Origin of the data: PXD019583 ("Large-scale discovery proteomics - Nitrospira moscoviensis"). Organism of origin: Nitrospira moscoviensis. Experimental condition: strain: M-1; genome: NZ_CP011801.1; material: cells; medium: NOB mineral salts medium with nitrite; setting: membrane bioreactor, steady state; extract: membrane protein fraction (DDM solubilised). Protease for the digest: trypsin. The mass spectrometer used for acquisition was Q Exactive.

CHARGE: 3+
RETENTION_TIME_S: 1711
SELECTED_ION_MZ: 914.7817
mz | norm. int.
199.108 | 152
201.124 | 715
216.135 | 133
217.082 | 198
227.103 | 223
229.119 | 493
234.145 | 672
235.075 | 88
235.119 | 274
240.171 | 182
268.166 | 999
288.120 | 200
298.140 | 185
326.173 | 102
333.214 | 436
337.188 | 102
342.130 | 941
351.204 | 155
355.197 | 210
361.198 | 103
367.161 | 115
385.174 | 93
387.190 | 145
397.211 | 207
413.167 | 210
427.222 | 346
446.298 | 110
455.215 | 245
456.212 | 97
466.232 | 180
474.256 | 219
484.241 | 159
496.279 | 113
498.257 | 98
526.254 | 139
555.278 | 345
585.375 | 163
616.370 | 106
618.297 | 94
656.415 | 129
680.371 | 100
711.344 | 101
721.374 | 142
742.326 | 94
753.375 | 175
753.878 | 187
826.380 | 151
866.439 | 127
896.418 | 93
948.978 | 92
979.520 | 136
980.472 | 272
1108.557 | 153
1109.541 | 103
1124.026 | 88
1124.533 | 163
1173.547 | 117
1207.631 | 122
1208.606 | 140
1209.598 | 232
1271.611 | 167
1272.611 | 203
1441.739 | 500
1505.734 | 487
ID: VEPAVSEAPEDIPHYELADM[+15.9949]SIVSK
Confidence: 0.99
Mods: oxidation on M20
Monoisotopic mass: 2741.3106 Da
Precursor mass error: +4.6 ppm
Matched intensity: 71%
Bonds covered: 14 of 24
From protein: Putative TonB-dependent receptor (NITMOv2_0554, A0A0K2G7T3)
Measured neutral mass: 2741.323 Da
Order not fixed by the main ion series: V1-E2, S6-A8, P9-I12, P13-H14, A18-D19, M20-S21, S24-K25
Ion assignments:
a2: 201.12
y2-H2O: 216.14
b2: 229.12
y2: 234.15
internal PAV: 268.17
internal SEA: 288.12
internal EPA: 298.14
b3: 326.17
y3: 333.21
internal PED: 342.13
internal PAVS: 355.20
internal SEAP: 385.17
internal AVSE: 387.19
b4: 397.21
internal APED: 413.17
y4: 446.30
internal PEDI: 455.22
internal PAVSE: 484.24
b5: 496.28
internal PAVSEA: 555.28
y6-CH4SO: 616.37
y6: 680.37
internal PHYELA: 711.34
y13-CH4SO++: 721.37
y13++: 753.38
y13++ M+1: 753.88
y8: 866.44
y9: 979.52
y17++: 980.47
y10: 1108.56
y20++: 1124.03
y20++ M+1: 1124.53
y21++: 1173.55
y11: 1271.61
y11 M+1: 1272.61
y13-CH4SO: 1441.74
y13: 1505.73